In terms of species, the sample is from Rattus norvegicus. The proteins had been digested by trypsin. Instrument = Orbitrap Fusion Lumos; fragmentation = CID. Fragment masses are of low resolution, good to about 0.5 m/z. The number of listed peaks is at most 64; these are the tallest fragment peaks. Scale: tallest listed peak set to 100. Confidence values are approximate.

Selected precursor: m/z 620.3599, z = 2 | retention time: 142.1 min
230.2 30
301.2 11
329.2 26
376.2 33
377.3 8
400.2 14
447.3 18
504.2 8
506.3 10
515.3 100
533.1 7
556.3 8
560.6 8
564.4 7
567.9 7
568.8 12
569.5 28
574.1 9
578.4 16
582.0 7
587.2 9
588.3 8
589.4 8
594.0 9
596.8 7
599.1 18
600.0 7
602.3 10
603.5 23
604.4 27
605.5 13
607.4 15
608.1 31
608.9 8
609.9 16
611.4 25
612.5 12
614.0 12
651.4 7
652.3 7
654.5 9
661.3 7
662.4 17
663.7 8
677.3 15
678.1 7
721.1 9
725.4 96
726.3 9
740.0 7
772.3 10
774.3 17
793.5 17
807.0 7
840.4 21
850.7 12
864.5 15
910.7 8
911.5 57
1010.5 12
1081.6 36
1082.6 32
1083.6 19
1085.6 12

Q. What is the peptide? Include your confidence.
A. [+229.1629]-VADFMAK[+229.1629]
Estimated confidence: near certain, 99%

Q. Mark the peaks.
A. 301.2 is a1 | 329.2 is b1 | 376.2 is y1 | 377.3 is y1 M+1 | 400.2 is b2 | 447.3 is y2 | 515.3 is b3 | 578.4 is y3 | 611.4 is precursor-H2O++ | 662.4 is b4 | 725.4 is y4 | 726.3 is y4 M+1 | 793.5 is b5 | 840.4 is y5 | 864.5 is b6 | 911.5 is y6

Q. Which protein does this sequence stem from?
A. Alcohol dehydrogenase 1 (Adh1, P06757), residues 334 to 340; the same sequence is also encoded elsewhere (other genes: 2).

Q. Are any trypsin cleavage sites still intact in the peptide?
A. No, none.